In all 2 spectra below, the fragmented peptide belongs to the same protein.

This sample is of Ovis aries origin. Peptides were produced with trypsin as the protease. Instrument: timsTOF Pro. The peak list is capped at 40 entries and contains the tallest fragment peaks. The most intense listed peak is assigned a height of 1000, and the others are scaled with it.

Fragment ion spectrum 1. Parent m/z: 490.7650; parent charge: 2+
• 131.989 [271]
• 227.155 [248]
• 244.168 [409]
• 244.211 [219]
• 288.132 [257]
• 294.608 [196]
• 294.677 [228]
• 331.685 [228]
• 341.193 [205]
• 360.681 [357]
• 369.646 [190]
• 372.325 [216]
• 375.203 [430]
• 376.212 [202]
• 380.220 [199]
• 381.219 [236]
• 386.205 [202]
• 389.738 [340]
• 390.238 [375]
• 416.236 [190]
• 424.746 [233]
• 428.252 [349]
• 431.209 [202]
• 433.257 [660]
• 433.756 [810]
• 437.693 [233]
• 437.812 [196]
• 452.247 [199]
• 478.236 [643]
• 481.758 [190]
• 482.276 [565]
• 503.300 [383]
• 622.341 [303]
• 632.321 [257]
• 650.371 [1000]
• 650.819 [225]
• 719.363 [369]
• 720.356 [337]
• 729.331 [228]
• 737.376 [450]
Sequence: DSKFKMPK - confident
Fragment ions:
| m/z | ion |
|---|---|
| 244.168 | y(2) |
| 360.681 | b(6)-NH3 2+ |
| 375.203 | y(3) |
| 381.219 | y(6)-NH3 2+ |
| 389.738 | y(6) 2+ |
| 424.746 | y(7)-NH3 2+ |
| 433.257 | y(7) 2+ |
| 478.236 | b(4) |
| 481.758 | p-H2O 2+ |
| 503.300 | y(4) |
| 650.371 | y(5) |
| 719.363 | b(6)-H2O |
| 720.356 | b(6)-NH3 |
| 737.376 | b(6) |

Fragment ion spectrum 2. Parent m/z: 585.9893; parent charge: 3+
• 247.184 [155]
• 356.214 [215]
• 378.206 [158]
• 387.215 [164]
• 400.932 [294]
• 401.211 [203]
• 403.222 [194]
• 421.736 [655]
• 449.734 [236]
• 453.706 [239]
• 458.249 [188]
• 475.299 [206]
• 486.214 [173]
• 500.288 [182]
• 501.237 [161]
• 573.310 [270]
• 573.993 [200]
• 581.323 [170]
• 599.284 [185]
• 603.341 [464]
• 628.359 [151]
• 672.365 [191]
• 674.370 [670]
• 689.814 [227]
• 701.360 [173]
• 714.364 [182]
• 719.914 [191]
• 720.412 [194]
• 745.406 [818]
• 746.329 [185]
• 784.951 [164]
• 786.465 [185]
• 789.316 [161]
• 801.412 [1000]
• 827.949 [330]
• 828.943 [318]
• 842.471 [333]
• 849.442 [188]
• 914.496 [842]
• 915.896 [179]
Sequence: TSEVRVELPAAELDVK - confident
Fragment ions:
| m/z | ion |
|---|---|
| 401.211 | b(7) 2+ |
| 421.736 | y(8) 2+ |
| 573.310 | b(5) |
| 603.341 | y(5) |
| 672.365 | b(6) |
| 674.370 | y(6) |
| 719.914 | y(13) 2+ |
| 720.412 | y(13) 2+ 13C |
| 745.406 | y(7) |
| 801.412 | b(7) |
| 827.949 | y(15) 2+ |
| 842.471 | y(8) |
| 914.496 | b(8) |

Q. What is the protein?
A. PDZ domain-containing protein (JEQ12_008109, A0A835ZS56).